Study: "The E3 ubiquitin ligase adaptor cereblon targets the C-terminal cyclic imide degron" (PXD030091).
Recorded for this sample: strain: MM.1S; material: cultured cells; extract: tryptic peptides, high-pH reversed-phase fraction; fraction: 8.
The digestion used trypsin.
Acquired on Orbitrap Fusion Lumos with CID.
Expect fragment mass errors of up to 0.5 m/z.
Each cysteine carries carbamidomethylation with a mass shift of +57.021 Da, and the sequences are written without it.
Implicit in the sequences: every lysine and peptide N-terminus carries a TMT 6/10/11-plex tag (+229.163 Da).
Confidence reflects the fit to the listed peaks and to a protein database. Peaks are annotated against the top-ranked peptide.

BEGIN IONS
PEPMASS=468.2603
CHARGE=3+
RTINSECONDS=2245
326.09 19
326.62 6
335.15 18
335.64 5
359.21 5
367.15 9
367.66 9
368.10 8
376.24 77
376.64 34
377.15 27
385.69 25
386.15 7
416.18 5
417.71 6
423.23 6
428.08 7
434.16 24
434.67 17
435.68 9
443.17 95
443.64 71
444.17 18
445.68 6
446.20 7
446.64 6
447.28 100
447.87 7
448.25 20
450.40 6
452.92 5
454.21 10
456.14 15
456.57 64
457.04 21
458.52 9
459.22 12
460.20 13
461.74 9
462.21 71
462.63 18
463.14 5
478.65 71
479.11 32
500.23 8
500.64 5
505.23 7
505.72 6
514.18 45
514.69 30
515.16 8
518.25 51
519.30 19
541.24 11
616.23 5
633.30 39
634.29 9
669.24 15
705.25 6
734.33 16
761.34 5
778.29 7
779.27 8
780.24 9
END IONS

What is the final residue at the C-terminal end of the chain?
K = lysine.

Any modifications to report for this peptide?
No modifications to list.

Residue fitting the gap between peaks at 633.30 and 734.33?
The interval measures 101.03 and matches threonine (T), residue mass 101.05.

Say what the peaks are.
447.28: y2; 443.17: b6++; 376.24: y1; 462.21: parent-H2O+++; 478.65: b7++; 518.25: y3; 514.18: b8++; 633.30: y4; 385.69: b5++; 434.16: b6-H2O++; 519.30: y3 iso1; 335.15: b4++; 734.33: y5; 669.24: b4; 541.24: b3; 454.21: b2; 367.66: y5++; 634.29: y4 iso1; 367.15: b1

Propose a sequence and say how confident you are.
HSSQTDAAK
Estimated confidence: 0.99

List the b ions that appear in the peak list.
b1, b2, b3, b4, b5, b6, b7 and b8.

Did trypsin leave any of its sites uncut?
No site was missed.